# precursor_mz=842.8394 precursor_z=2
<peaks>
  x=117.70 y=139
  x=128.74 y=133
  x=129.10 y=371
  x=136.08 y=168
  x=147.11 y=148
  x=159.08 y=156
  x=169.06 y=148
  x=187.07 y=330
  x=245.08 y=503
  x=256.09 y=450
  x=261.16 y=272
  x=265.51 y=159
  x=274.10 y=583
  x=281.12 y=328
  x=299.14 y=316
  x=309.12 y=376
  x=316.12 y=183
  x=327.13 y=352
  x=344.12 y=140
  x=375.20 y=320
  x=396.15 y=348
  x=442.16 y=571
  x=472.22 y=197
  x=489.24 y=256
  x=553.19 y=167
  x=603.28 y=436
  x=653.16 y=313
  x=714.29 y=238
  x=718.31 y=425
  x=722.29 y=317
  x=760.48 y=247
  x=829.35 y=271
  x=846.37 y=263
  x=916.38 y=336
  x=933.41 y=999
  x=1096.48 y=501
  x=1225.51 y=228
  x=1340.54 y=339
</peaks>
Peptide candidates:
* EGSADEYSQDNNNNK | very strong
PTMs: none | Formula: C65H97N21O32 | Share of listed intensity explained: 73% | Bond coverage: 13 of 14 | Protein: Rhoptry protein (PF3D7_1229300, Q8I5C6) | Protein's organism: Plasmodium falciparum | Measured neutral mass: 1683.664 Da | Residues whose order the peaks leave open: E1-G2
Explained peaks:
<peaks>
  x=117.70 y=139 "none"
  x=128.74 y=133 "none"
  x=129.10 y=371 "y1-H2O"
  x=136.08 y=168 "imm(Y)"
  x=147.11 y=148 "y1"
  x=159.08 y=156 "a2"
  x=169.06 y=148 "b2-H2O"
  x=187.07 y=330 "b2"
  x=245.08 y=503 "internal DE"
  x=256.09 y=450 "b3-H2O"
  x=261.16 y=272 "y2"
  x=265.51 y=159 "none"
  x=274.10 y=583 "b3"
  x=281.12 y=328 "none"
  x=299.14 y=316 "none"
  x=309.12 y=376 "none"
  x=316.12 y=183 "none"
  x=327.13 y=352 "b4-H2O"
  x=344.12 y=140 "internal DNN"
  x=375.20 y=320 "y3"
  x=396.15 y=348 "none"
  x=442.16 y=571 "b5-H2O"
  x=472.22 y=197 "y4-NH3"
  x=489.24 y=256 "y4"
  x=553.19 y=167 "none"
  x=603.28 y=436 "y5"
  x=653.16 y=313 "none"
  x=714.29 y=238 "none"
  x=718.31 y=425 "y6"
  x=722.29 y=317 "none"
  x=760.48 y=247 "none"
  x=829.35 y=271 "y7-NH3"
  x=846.37 y=263 "y7"
  x=916.38 y=336 "y8-NH3"
  x=933.41 y=999 "y8"
  x=1096.48 y=501 "y9"
  x=1225.51 y=228 "y10"
  x=1340.54 y=339 "y11"
</peaks>

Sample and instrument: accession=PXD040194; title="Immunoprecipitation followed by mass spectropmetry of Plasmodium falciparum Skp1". Sample origin: Plasmodium falciparum 3D7. Proteins were digested with trypsin. Acquired on Q Exactive HF with HCD.